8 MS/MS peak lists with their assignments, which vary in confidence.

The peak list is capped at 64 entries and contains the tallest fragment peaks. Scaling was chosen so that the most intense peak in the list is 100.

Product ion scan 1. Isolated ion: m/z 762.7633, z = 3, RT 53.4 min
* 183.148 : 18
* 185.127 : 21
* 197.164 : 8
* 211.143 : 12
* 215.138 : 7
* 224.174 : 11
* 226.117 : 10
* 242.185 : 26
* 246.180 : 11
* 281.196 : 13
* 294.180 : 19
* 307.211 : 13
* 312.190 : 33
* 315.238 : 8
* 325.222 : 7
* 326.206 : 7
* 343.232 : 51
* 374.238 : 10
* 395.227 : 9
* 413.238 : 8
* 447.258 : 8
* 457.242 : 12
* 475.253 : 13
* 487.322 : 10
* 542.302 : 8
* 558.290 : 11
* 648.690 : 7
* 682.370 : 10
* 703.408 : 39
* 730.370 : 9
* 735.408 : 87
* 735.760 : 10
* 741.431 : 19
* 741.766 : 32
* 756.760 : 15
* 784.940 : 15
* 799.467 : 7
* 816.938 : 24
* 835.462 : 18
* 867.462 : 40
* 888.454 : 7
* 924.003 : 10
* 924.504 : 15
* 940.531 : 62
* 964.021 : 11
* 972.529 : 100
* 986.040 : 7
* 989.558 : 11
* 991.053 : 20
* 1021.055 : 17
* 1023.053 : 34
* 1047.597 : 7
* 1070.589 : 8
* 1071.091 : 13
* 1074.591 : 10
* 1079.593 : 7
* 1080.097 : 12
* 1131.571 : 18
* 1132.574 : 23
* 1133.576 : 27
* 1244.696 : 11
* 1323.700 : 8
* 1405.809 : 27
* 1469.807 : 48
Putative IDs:
  KLTPITYPQGLAM[Carbamidomethyl]AKEIGAVK (confidence 0.35)
  KLTPITYPQGLAMAK[Carbamidomethyl]EIGAVK (confidence 0.30)
Same sequence; the site is what is uncertain.
What each peak is under the best match:
  183.148 int. PI-CO
  185.127 int. LA
  211.143 int. PI
  215.138 int. LT
  224.174 b2-H2O
  226.117 int. PQ
  242.185 b2
  246.180 y2
  294.180 int. LTP-H2O
  312.190 int. LTP
  315.238 a3
  325.222 b3-H2O
  326.206 b3-NH3
  343.232 b3
  374.238 y4
  413.238 int. TPIT
  475.253 int. PITY
  487.322 y5
  648.690 y18+++
  682.370 y19+++
  735.408 y14++
  756.760 precursor-H2O+++
  799.467 b7-H2O
  816.938 y15++
  867.462 y16++
  924.003 y17++
  924.504 y17++ iso1
  964.021 y18-NH3++
  972.529 y18++
  1021.055 b19++
  1023.053 y19++
  1070.589 b20++
  1071.091 y20-NH3++
  1074.591 y10
  1079.593 y20++
  1080.097 y20++ iso1
  1244.696 y12
  1469.807 y14

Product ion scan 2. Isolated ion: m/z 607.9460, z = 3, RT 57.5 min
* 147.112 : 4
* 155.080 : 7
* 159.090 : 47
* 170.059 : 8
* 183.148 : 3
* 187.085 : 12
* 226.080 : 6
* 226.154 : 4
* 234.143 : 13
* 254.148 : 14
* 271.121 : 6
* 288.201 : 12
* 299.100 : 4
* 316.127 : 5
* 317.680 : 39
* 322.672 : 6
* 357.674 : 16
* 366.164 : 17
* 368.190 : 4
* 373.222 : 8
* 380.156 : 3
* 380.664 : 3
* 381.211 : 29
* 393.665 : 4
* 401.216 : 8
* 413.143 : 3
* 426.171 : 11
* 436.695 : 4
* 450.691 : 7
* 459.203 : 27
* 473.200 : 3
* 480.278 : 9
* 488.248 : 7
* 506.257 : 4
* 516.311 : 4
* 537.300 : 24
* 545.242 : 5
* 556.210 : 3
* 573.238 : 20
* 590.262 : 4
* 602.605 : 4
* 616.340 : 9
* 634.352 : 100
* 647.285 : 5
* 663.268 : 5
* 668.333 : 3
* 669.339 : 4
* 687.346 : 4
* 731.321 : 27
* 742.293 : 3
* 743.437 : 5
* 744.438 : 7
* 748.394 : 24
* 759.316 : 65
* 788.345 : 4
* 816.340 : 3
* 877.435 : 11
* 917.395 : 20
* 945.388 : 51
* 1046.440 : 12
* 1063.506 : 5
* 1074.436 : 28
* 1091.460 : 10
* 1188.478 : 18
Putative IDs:
  D[Dehydrated]GDRFWWENPGVFSK (confidence 0.45)
  DGD[Dehydrated]RFWWENPGVFSK (confidence 0.45)
Same sequence; the site is what is uncertain.
What each peak is under the best match:
  147.112 y1
  155.080 int. PG
  159.090 imm. W
  234.143 y2
  254.148 int. PGV
  316.127 int. WE
  317.680 y6++
  368.190 int. NPGV
  381.211 y3
  401.216 int. PGVF
  426.171 b4
  473.200 b7++
  480.278 y4
  488.248 int. PGVFS
  537.300 y5
  545.242 a5
  556.210 b5-NH3
  573.238 b5
  616.340 y6-H2O
  634.352 y6
  663.268 b11-NH3++
  731.321 a6
  742.293 b6-NH3
  748.394 y7
  759.316 b6
  877.435 y8
  917.395 a7
  945.388 b7
  1046.440 a8
  1063.506 y9
  1074.436 b8
  1188.478 b9

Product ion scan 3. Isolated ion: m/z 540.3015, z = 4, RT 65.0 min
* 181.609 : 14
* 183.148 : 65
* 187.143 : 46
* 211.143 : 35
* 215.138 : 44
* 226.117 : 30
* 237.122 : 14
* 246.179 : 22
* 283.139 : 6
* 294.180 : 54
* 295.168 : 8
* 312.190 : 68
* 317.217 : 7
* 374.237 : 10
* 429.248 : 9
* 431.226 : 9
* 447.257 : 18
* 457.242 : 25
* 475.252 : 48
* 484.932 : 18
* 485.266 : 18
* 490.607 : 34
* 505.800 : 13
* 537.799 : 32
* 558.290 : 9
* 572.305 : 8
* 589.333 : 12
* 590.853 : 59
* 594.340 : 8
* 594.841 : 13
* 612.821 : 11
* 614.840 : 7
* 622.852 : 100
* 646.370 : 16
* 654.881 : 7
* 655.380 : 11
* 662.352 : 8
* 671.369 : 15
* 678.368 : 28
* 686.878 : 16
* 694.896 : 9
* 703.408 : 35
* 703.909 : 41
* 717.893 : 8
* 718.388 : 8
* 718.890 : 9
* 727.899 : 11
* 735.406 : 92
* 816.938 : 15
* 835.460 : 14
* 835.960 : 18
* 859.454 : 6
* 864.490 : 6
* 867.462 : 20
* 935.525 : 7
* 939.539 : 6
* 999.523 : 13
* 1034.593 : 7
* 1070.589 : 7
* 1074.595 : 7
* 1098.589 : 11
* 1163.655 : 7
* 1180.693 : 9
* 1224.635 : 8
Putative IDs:
  LTPITYPQGLAMAK[Carbamidomethyl]EIGAVK (confidence 0.35)
  LTPITYPQGLAMAKE[Carbamidomethyl]IGAVK (confidence 0.20)
  LTPITYPQGLAM[Carbamidomethyl]AKEIGAVK (confidence 0.15)
Same sequence; the site is what is uncertain.
What each peak is under the best match:
  183.148 int. PI-CO
  187.143 a2
  211.143 int. PI
  215.138 b2
  226.117 int. PQ
  246.179 y2
  283.139 int. PQG
  294.180 b3-H2O
  312.190 b3
  317.217 y3
  374.237 y4
  475.252 int. PITY
  485.266 int. K[Carbamidomethyl]EIG
  490.607 y14+++
  537.799 y10++
  572.305 int. PITYP
  594.340 y11++
  622.852 y12++
  671.369 b6-H2O
  678.368 y13-NH3++
  686.878 y13++
  735.406 y14++
  816.938 y15++
  867.462 y16++
  1074.595 y10

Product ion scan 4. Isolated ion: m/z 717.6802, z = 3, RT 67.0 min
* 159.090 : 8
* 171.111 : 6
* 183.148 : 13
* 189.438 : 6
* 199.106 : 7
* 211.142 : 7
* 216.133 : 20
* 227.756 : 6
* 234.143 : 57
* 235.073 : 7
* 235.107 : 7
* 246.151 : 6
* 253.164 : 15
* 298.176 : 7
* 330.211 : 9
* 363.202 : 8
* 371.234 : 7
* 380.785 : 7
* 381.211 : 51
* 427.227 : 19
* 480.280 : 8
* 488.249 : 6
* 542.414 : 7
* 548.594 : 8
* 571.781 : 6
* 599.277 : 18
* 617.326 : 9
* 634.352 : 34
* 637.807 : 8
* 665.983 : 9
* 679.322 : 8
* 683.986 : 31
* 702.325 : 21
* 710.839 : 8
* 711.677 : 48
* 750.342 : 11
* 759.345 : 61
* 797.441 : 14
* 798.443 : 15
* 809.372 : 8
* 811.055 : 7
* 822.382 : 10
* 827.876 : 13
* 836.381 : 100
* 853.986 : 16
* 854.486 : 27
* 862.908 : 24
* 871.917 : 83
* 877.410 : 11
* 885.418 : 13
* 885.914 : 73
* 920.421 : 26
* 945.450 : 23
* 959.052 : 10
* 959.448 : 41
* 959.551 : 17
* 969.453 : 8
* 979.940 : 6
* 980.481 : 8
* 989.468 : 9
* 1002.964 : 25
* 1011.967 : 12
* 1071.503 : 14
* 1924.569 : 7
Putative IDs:
  [Acetyl]-LRDGDRFWWENPGVFSK (confidence 0.60)
What each peak is:
  159.090 imm. W
  216.133 y2-H2O
  234.143 y2
  235.107 int. FS
  363.202 y3-H2O
  381.211 y3
  427.227 b3
  480.280 y4
  488.249 int. PGVFS
  599.277 b5
  617.326 y6-NH3
  634.352 y6
  637.807 b9++
  665.983 y16+++
  702.325 b10++
  711.677 precursor-H2O+++
  750.342 b11-H2O++
  759.345 b11++
  827.876 b13-NH3++
  836.381 b13++
  862.908 y14++
  877.410 b14-NH3++
  885.418 b7-NH3
  885.914 b14++
  920.421 y15++
  959.448 b15++
  989.468 y16-H2O++
  1002.964 b16++
  1071.503 b8-NH3

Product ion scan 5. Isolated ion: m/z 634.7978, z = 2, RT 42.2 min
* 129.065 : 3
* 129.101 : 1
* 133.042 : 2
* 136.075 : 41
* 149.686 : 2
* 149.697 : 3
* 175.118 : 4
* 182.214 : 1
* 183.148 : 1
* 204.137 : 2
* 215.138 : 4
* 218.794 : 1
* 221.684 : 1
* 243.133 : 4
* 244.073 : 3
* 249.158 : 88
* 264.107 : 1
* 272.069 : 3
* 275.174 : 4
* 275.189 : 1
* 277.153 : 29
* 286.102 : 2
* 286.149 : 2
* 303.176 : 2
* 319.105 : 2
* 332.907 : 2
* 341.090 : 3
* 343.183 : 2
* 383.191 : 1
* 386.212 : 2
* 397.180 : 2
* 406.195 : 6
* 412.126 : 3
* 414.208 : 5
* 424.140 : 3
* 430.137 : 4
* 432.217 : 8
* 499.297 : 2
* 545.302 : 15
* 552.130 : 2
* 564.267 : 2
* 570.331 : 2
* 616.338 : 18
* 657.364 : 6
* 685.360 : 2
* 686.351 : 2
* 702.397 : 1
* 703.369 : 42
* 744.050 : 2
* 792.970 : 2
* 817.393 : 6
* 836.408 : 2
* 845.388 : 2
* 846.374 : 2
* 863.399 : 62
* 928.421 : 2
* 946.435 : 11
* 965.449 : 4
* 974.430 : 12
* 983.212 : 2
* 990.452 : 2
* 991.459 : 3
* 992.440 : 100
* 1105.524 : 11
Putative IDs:
  YLEC[Carbamidomethyl]SALT[Formyl]QR (confidence 0.90)
Formula: C53H85N15O19S
Calculated monoisotopic mass: 1267.5867 Da
Error: -4.4 ppm
Cleavages seen: 9 of 9
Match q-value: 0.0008
What each peak is:
  133.042 imm. C(cam)
  136.075 imm. Y
  175.118 y1
  215.138 int. LE-CO
  243.133 int. LE
  249.158 a2
  277.153 b2
  286.149 y2-NH3
  303.176 y2
  319.105 int. C[Carbamidomethyl]SA
  343.183 y6-H2O++
  406.195 b3
  414.208 y3-H2O
  432.217 y3
  545.302 y4
  616.338 y5
  685.360 y6-H2O
  703.369 y6
  845.388 y7-H2O
  846.374 y7-NH3
  863.399 y7
  974.430 y8-H2O
  992.440 y8
  1105.524 y9

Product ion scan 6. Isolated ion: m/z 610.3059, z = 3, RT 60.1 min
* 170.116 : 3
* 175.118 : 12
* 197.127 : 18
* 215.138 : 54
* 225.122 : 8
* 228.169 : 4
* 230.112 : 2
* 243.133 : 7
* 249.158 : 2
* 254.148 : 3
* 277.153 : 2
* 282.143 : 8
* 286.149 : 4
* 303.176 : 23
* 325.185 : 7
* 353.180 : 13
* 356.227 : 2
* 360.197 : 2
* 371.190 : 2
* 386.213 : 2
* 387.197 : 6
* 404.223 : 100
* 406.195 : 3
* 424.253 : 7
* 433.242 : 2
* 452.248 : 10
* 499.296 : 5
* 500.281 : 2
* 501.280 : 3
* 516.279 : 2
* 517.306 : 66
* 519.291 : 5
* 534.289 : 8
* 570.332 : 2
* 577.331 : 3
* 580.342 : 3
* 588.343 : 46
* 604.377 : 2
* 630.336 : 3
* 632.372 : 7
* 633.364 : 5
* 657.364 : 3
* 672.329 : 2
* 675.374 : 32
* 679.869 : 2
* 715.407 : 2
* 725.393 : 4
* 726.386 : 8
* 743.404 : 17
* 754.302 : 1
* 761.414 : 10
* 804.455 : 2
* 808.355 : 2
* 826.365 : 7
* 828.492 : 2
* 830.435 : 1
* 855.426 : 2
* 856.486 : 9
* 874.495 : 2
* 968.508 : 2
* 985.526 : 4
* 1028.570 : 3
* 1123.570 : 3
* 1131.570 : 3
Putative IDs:
  EIGAVKYLEC[Trioxidation]SALTQR (confidence 0.90)
Formula: C77H129N21O28S
Calculated monoisotopic mass: 1827.9037 Da
Error: -4.3 ppm
Cleavages seen: 11 of 15
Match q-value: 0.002
What each peak is:
  175.118 y1
  215.138 a2
  225.122 b2-H2O
  228.169 int. VK
  230.112 int. TQ
  243.133 b2
  249.158 int. YL-CO
  277.153 int. YL
  282.143 b3-H2O
  286.149 y2-NH3
  303.176 y2
  353.180 b4-H2O
  356.227 int. GAVK
  371.190 b4
  386.213 y3-H2O
  387.197 y3-NH3
  404.223 y3
  406.195 int. YLE
  452.248 b5-H2O
  499.296 y4-H2O
  500.281 y4-NH3
  517.306 y4
  534.289 int. KYLE
  570.332 y5-H2O
  580.342 b6-H2O
  588.343 y5
  657.364 y6-H2O
  675.374 y6
  743.404 b7-H2O
  761.414 b7
  808.355 y7-H2O
  826.365 y7
  856.486 b8-H2O
  874.495 b8
  985.526 b9-H2O

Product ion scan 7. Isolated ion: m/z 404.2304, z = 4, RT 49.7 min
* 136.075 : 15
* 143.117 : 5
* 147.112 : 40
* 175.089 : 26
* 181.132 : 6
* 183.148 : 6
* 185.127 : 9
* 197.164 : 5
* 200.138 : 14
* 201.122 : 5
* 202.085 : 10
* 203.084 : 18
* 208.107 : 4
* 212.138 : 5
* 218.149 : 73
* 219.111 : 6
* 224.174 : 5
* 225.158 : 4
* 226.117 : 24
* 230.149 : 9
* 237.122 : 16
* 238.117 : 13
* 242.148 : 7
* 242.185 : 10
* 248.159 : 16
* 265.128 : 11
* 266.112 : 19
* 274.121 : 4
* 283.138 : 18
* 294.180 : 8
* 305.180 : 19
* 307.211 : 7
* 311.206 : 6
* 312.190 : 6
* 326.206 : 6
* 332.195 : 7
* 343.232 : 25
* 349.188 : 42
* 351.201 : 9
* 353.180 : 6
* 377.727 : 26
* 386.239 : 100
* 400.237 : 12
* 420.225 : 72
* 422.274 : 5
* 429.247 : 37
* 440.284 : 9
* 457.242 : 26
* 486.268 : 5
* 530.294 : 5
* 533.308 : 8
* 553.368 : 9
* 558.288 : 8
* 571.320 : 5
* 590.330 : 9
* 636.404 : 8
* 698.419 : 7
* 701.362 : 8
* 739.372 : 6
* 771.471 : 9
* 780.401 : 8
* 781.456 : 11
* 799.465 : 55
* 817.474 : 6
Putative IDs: none found

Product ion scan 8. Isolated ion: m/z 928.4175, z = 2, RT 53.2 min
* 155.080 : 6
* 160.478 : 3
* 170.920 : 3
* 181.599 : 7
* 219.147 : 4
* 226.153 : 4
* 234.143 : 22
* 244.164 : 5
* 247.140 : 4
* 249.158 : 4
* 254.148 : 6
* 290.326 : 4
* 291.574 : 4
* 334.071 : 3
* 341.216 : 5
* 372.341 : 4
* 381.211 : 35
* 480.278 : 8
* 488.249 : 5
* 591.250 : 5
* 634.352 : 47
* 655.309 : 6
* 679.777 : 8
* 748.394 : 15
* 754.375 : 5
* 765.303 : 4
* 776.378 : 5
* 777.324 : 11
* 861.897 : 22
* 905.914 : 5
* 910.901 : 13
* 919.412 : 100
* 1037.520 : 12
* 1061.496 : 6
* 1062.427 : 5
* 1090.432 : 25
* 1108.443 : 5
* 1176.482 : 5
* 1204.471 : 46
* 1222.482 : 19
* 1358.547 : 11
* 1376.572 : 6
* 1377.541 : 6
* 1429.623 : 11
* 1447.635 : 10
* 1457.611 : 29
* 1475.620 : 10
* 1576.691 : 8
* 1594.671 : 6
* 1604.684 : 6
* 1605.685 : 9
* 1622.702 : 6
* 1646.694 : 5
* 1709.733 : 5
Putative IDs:
  DGDRFWW[Oxidation]ENPGVFSK (confidence 0.70)
What each peak is:
  155.080 int. PG
  219.147 int. VF-CO
  234.143 y2
  247.140 int. VF
  254.148 int. PGV
  381.211 y3
  480.278 y4
  488.249 int. PGVFS
  591.250 b5
  634.352 y6
  679.777 b11-H2O++
  748.394 y7
  777.324 b6
  861.897 y14-H2O++
  919.412 precursor-H2O++
  1061.496 y9-H2O
  1090.432 b8-H2O
  1108.443 b8
  1204.471 b9-H2O
  1222.482 b9
  1358.547 b11-H2O
  1376.572 b11
  1447.635 a12
  1457.611 b12-H2O
  1475.620 b12
  1604.684 b13-H2O
  1605.685 b13-NH3
  1622.702 b13
  1709.733 b14

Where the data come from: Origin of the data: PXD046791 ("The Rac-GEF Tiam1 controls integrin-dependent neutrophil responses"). Organism of origin: Mus musculus. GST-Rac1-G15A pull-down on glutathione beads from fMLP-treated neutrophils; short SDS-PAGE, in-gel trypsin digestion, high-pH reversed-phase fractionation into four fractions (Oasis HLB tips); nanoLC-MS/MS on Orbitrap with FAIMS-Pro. Sample conditions: material: neutrophils; treatment: fMLP; bait GST-Rac1-G15A; extract: GST-Rac1-G15A pull-down, high-pH reversed-phase fractions. The digest was prepared with trypsin. MS instrument: Orbitrap Fusion Lumos | fragmentation: HCD.